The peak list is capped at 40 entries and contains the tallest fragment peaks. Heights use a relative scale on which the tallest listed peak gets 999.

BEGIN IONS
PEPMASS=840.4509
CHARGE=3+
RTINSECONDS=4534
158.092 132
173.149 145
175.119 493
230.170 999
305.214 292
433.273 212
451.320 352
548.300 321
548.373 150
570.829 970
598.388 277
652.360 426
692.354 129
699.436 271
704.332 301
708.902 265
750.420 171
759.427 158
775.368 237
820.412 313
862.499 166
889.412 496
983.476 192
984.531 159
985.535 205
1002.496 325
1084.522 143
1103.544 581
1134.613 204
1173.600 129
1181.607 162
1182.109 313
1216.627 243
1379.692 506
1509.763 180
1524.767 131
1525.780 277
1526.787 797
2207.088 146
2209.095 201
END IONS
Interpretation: [TMTpro]-SK[TMTpro]SNDYLTLNAGSQQER
ID confidence: 99%
Mods: a TMTpro tag on the N-terminus and a TMTpro tag on K2
Elemental formula: C94[13C]14H177N27[15N]4O37
Precursor mass error: +1.4 ppm
Bond coverage: 8 of 16
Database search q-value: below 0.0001
Source protein: Muscular LMNA-interacting protein (MLIP, Q5VWP3)
Protein positions: 85-101
Protein's organism: Homo sapiens
Order taken from the database: S1-D5, G12-E16
Fragment assignments: {"y1-NH3": 158.09, "y1": 175.12, "intact tag": 305.21, "b5^2": 570.83, "b6^2": 652.36, "y6": 704.33, "b7^2": 708.90, "b8-H2O^2": 750.42, "b8^2": 759.43, "y7": 775.37, "y8": 889.41, "y9": 1002.50, "y10": 1103.54, "y11": 1216.63, "y12": 1379.69}

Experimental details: Organism: Homo sapiens. The digest was prepared with trypsin. Instrument used: Orbitrap Exploris 480. Fragmentation used: HCD.